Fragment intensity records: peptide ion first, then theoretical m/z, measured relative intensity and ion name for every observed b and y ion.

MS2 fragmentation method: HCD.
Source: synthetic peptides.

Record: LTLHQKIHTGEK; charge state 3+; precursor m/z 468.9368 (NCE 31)
-----
peak 147.113 I=23 [y1]
peak 215.139 I=31 [b2]
peak 276.155 I=5 [y2]
peak 286.145 I=14 [y5^2]
peak 333.177 I=12 [y3]
peak 342.687 I=5 [y6^2]
peak 406.735 I=6 [y7^2]
peak 434.225 I=27 [y4]
peak 470.764 I=11 [y8^2]
peak 486.293 I=12 [b8^2]
peak 539.294 I=100 [y9^2]
peak 571.283 I=27 [y5]
peak 595.836 I=76 [y10^2]
peak 629.849 I=14 [b11^2]
peak 646.359 I=77 [y11^2]
peak 684.367 I=15 [y6]
peak 812.462 I=14 [y7]
peak 940.521 I=18 [y8]
-----

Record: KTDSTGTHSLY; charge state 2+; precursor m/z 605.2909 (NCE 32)
-----
peak 182.081 I=93 [y1]
peak 230.150 I=10 [b2]
peak 295.165 I=16 [y2]
peak 345.177 I=12 [b3]
peak 414.696 I=47 [b8^2]
peak 458.212 I=100 [b9^2]
peak 514.754 I=26 [b10^2]
peak 519.256 I=16 [y4]
peak 677.325 I=11 [y6]
peak 691.326 I=22 [b7]
peak 778.373 I=13 [y7]
peak 828.385 I=29 [b8]
peak 865.405 I=21 [y8]
peak 915.417 I=18 [b9]
peak 980.432 I=19 [y9]
-----

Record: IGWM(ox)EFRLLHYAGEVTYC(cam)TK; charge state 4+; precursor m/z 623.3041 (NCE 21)
-----
peak 147.113 I=6 [y1]
peak 171.113 I=8 [b2]
peak 336.655 I=13 [y5^2]
peak 386.189 I=7 [y6^2]
peak 408.191 I=5 [y3]
peak 488.248 I=15 [b11^3]
peak 511.927 I=22 [b12^3]
peak 530.934 I=4 [b13^3]
peak 571.254 I=18 [y4]
peak 573.949 I=29 [b14^3]
peak 606.971 I=10 [b15^3]
peak 640.654 I=10 [b16^3]
peak 650.337 I=15 [b10^2]
peak 672.302 I=40 [y5]
peak 712.008 I=8 [y17^3]
peak 771.371 I=9 [y6]
peak 774.034 I=40 [y18^3]
peak 793.042 I=100 [y19^3]
peak 860.419 I=36 [b14^2]
peak 909.953 I=15 [b15^2]
peak 957.435 I=14 [y8]
peak 1028.472 I=7 [y9]
-----

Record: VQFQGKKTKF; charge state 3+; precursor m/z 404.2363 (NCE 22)
-----
peak 166.086 I=18 [y1]
peak 228.134 I=14 [b2]
peak 294.181 I=1 [y2]
peak 354.724 I=1 [y6^2]
peak 375.203 I=24 [b3]
peak 418.753 I=3 [y7^2]
peak 492.287 I=100 [y8^2]
peak 556.317 I=62 [y9^2]
peak 708.440 I=3 [y6]
-----

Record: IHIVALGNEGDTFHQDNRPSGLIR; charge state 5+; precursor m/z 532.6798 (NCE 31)
-----
peak 175.119 I=10 [y1]
peak 251.150 I=36 [b2]
peak 267.674 I=1 [b5^2]
peak 321.700 I=1 [y6^2]
peak 324.216 I=2 [b6^2]
peak 343.193 I=1 [y9^3]
peak 364.234 I=28 [b3]
peak 399.751 I=1 [y7^2]
peak 431.565 I=20 [y11^3]
peak 456.772 I=86 [y8^2]
peak 463.303 I=23 [b4]
peak 474.269 I=2 [b9^2]
peak 480.588 I=12 [y12^3]
peak 514.271 I=33 [y13^3]
peak 514.286 I=33 [y9^2]
peak 534.340 I=100 [b5]
peak 545.341 I=3 [y5]
peak 552.613 I=16 [y14^3]
peak 571.620 I=76 [y15^3]
peak 578.315 I=32 [y10^2]
peak 614.634 I=30 [y16^3]
peak 642.393 I=9 [y6]
peak 646.845 I=46 [y11^2]
peak 647.424 I=6 [b6]
peak 652.649 I=13 [y17^3]
peak 671.656 I=19 [y18^3]
peak 704.445 I=11 [b7]
peak 720.379 I=19 [y12^2]
peak 770.903 I=13 [y13^2]
peak 818.488 I=4 [b8]
peak 828.416 I=6 [y14^2]
peak 856.927 I=13 [y15^2]
peak 921.448 I=2 [y16^2]
-----